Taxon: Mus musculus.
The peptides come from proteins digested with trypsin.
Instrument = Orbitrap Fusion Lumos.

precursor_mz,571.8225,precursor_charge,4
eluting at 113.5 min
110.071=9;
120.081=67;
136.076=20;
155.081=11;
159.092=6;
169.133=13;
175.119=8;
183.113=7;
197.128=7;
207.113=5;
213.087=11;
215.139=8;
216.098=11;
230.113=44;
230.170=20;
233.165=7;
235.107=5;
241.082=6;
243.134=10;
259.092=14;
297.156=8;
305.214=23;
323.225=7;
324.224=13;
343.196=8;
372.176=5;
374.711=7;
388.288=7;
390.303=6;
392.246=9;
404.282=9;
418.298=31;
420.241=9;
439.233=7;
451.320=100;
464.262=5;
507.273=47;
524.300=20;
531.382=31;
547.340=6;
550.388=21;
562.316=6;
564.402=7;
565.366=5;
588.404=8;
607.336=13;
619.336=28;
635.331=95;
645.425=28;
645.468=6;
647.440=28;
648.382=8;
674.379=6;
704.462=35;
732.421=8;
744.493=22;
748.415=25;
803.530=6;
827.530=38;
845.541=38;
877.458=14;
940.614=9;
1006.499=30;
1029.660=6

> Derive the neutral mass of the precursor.
2283.261 Da, which is the difference m/z − 1.00728 multiplied by 4.

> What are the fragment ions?
y1 at 451.320, y2 at 550.388, y3 at 647.440, y3(2+) at 324.224, y4 at 704.462, y5 at 803.530, b1 at 392.246, b2 at 507.273, b3 at 635.331, b4 at 748.415, b5 at 877.458, b6 at 1006.499, a3 at 607.336, internal GP at 155.081, internal PV-CO at 169.133, internal PV at 197.128, internal FS-CO at 207.113, internal LE-CO at 215.139, internal SQ at 216.098, internal FS at 235.107, internal EE-H2O at 241.082, internal LE at 243.134, internal EE at 259.092, internal LEE at 372.176, imm. F at 120.081, cleaved tag at 305.214

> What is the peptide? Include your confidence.
[TMTpro]-SDQLEELFSQVGPVK[TMTpro] - firm

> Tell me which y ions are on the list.
y1, y2, y3, y4 and y5.

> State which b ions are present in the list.
b1, b2, b3, b4, b5 and b6.